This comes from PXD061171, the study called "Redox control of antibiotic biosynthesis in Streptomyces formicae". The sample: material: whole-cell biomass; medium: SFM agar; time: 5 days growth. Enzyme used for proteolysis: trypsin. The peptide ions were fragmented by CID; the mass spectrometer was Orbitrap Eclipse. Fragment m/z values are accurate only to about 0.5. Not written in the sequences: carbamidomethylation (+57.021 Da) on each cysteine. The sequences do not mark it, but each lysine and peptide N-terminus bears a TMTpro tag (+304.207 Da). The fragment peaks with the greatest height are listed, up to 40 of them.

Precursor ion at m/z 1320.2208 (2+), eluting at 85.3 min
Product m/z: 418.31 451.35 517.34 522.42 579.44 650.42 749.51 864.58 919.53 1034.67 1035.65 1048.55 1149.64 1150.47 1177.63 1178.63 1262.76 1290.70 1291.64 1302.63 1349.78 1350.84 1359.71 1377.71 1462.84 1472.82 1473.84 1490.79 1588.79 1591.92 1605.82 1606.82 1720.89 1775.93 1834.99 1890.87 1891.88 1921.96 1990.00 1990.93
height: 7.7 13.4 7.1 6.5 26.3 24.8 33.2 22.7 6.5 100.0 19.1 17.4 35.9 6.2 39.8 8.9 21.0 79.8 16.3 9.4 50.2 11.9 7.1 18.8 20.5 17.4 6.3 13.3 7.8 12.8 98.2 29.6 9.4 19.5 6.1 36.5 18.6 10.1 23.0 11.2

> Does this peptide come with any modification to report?
None.

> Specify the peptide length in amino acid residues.
A total of 20 residues.

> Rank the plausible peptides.
LVNSSNEEISLDGLDVAGAK
Match probability: 0.99

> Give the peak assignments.
418.31 b1 | 451.35 y1 | 517.34 b2 | 522.42 y2 | 579.44 y3 | 650.42 y4 | 749.51 y5 | 864.58 y6 | 919.53 b6 | 1034.67 y8 | 1035.65 y8 isotope | 1048.55 b7 | 1149.64 y9 | 1150.47 y9 isotope | 1177.63 b8 | 1178.63 b8 isotope | 1262.76 y10 | 1290.70 b9 | 1291.64 b9 isotope | 1349.78 y11 | 1350.84 y11 isotope | 1359.71 b10-H2O | 1377.71 b10 | 1462.84 y12 | 1472.82 b11-H2O | 1490.79 b11 | 1588.79 b12-NH3 | 1591.92 y13 | 1605.82 b12 | 1606.82 b12 isotope | 1720.89 y14 | 1775.93 b14 | 1834.99 y15 | 1890.87 b15 | 1891.88 b15 isotope | 1921.96 y16 | 1990.00 b16 | 1990.93 b16 isotope